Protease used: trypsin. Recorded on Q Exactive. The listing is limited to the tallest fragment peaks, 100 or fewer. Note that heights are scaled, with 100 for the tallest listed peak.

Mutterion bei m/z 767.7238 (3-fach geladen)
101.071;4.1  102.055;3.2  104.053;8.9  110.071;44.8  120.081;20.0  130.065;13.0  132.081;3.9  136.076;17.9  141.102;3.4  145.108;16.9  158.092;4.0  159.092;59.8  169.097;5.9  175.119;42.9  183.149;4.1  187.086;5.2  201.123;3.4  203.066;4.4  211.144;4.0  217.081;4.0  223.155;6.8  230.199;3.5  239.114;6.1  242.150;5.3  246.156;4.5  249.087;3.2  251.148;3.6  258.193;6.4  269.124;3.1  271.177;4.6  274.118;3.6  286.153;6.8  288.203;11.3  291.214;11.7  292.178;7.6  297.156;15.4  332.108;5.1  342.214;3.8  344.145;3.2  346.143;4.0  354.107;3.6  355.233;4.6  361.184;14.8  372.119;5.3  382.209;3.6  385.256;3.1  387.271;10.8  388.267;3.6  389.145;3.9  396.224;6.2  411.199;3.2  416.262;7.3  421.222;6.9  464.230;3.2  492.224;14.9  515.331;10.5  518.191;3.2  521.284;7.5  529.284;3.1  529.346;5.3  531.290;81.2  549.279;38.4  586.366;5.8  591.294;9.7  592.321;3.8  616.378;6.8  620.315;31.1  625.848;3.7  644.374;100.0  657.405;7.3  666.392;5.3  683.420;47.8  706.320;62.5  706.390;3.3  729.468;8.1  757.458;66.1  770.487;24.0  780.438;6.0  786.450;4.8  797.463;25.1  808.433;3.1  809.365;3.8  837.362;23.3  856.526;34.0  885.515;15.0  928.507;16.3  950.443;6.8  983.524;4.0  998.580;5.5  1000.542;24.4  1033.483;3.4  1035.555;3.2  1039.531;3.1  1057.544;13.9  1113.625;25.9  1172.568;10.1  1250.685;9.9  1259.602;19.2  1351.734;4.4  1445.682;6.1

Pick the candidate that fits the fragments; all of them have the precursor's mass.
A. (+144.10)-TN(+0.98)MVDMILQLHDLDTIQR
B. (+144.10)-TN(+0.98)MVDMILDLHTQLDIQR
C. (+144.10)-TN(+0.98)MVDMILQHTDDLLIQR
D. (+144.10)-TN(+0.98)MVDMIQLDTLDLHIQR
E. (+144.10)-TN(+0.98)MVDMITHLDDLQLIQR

Answer: E
Looking at matched b and y ions, we get 10 for A, 12 for B, 12 for C, 11 for D and 18 for E.

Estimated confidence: secure
Identified fragments: 175.119 [y1]; 416.262 [y3]; 529.346 [y4]; 657.405 [y5]; 770.487 [y6]; 885.515 [y7]; 1000.542 [y8]; 1113.625 [y9]; 1250.685 [y10]; 625.848 [y10^2]; 1351.734 [y11]; 246.156 [b1]; 361.184 [b2]; 492.224 [b3]; 591.294 [b4]; 706.320 [b5]; 837.362 [b6]; 950.443 [b7]; 158.092 [y1-NH3]; 286.153 [y2-NH3]; 983.524 [y8-NH3]; 1033.483 [b8-H2O]; 464.230 [a3]; 809.365 [a6]; 344.145 [int(LDD)]; 346.143 [int(N(+0.98)MV)]; 355.233 [int(LQL)]; 101.071 [imm(Q)]; 104.053 [imm(M)]; 110.071 [imm(H)]; 145.108 [tag ion]